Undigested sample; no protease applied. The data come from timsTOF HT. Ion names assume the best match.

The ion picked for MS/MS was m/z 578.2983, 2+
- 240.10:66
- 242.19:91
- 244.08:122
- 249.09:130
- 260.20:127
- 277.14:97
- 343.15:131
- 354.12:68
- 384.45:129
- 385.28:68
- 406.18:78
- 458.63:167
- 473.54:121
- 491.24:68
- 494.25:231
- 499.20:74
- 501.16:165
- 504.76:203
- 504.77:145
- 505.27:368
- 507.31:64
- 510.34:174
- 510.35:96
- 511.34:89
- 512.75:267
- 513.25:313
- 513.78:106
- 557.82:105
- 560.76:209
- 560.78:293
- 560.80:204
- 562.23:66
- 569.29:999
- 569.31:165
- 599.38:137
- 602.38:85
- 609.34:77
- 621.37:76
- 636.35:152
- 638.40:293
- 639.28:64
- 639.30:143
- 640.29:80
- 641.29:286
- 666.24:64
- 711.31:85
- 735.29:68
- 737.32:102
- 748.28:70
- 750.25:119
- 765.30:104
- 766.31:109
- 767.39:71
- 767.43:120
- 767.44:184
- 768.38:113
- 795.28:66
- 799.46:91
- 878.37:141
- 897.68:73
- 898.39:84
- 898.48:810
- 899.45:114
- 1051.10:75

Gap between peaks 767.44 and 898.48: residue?
The peaks are 131.04 apart, matching methionine (M) with residue mass 131.04.

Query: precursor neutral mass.
Take the m/z, subtract 1.00728, multiply what remains by 2, and you get 1154.582 Da.

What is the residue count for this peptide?
It has 9 residues.

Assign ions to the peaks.
260.20 (y2), 510.34 (y4), 638.40 (y5), 767.44 (y6), 898.48 (y7), 513.78 (y8^2+), 512.75 (b8^2+), 242.19 (y2-H2O), 621.37 (y5-NH3), 504.77 (y8-H2O^2+), 505.27 (y8-NH3^2+), 501.16 (b4-NH3), 765.30 (b6-H2O), 569.29 (parent-H2O^2+), 507.31 (internal QHLK), 513.25 (b8^2+ isotope)

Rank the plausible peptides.
  EQMEQHLKL - 99%